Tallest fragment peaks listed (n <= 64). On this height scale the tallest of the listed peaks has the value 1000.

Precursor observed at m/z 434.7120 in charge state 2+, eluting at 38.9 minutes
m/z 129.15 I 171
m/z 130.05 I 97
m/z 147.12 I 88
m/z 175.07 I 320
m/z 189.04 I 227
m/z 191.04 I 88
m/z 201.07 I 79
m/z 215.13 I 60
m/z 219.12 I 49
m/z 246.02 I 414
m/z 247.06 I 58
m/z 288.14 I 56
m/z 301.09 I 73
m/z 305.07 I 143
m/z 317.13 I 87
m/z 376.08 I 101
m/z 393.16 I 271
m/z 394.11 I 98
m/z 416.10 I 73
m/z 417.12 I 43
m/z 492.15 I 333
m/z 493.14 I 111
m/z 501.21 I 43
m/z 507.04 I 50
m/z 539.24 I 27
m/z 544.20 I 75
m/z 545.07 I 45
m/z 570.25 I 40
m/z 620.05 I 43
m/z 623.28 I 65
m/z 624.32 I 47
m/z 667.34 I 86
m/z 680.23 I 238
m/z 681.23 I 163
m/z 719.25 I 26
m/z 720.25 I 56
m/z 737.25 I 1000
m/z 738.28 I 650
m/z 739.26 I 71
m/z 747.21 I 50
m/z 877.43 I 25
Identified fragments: 175.07 y1, 393.16 y3, 492.15 y4, 623.28 y5, 680.23 y6, 737.25 y7, 189.04 b2, 246.02 b3, 305.07 y2-NH3, 376.08 y3-NH3, 720.25 y7-NH3, 394.11 y3+i, 493.14 y4+i
Call: MGGMVAFR
Confidence: 99%
Competing matches: none in contention
PTMs: none
Formula: C37H61N11O9S2
Precursor mass error: -0.1 ppm
Explained intensity: 58%
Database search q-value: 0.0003
Neutral mass: 867.409 Da

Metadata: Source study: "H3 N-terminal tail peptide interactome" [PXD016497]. Sampled organism(s): Xenopus laevis. The study asks why the histone variant H3.3, and in particular its serine 31, is required for Xenopus gastrulation. Biotinylated H3.3 N-terminal tail peptides (wild type, S31A, phospho-mimic S31D) were used as baits in pull-downs from interphase or mitotic Xenopus egg extracts to identify proteins attracted or repelled by the S31 change. Conditions of this sample: material: egg extract; extract: biotinylated H3.3 N-terminal tail peptide pull-down, streptavidin beads. Proteins were proteolysed with trypsin. The mass spectrometer used was Orbitrap Fusion, with HCD as the fragmentation method. MS2 resolution: low (0.5 m/z tolerance).